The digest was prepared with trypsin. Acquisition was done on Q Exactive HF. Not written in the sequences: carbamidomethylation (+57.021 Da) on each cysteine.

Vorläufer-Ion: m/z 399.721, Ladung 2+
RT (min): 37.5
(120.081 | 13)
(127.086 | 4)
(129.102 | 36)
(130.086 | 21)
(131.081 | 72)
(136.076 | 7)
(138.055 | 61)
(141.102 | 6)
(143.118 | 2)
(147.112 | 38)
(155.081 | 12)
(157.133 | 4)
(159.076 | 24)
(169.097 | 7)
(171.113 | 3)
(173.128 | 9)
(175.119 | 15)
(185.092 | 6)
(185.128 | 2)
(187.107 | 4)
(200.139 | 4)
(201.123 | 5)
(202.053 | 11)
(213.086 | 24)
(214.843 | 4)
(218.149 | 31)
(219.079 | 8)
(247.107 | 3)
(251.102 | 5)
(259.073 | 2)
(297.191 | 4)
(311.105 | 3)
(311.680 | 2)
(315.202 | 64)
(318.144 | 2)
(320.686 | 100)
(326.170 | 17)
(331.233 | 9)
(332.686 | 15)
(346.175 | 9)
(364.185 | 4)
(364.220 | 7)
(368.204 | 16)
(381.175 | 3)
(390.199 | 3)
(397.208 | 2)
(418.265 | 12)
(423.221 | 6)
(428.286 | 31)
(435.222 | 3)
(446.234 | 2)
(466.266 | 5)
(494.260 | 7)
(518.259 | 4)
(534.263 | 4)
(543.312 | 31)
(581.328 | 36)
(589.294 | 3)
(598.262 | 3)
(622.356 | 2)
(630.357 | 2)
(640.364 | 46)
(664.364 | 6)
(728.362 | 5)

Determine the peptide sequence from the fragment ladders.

Neutral precursor mass: 797.427 Da, from m/z 399.721 at charge 2+.

For the y series, read from the C-terminus and start from water plus a proton (19.018):
y1 147.112: +128.094 = K
y2 218.149: +71.037 = A
y3 315.202: +97.053 = P
y4 428.286: +113.084 = L/I
y5 543.312: +115.026 = D
y6 640.364: +97.052 = P
How far from the last y ion to MH+? 158.07 = possibly A + S, or G + T (order not shown)

Result: <gap 158.07>PDLPAK, incomplete where a mass is shown. Leu and Ile weigh the same, so both are written L.

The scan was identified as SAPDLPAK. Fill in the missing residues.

- SA: calculated 158.069, observed 158.07
Total: 797.428 Da calculated, 797.427 Da from the precursor.

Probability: 99%
Matched peaks: 129.102 y1-H2O, 130.086 y1-NH3, 131.081 a2, 141.102 int(AP-CO), 147.112 y1, 159.076 b2, 169.097 int(AP), 185.092 int(PD-CO), 200.139 y2-H2O, 201.123 y2-NH3, 213.086 int(PD), 218.149 y2, 297.191 y3-H2O, 311.680 y6-H2O++, 315.202 y3, 320.686 y6++, 326.170 int(PDL), 397.208 int(APDL), 423.221 int(PDLP), 428.286 y4, 494.260 int(PDLPA), 543.312 y5, 622.356 y6-H2O, 640.364 y6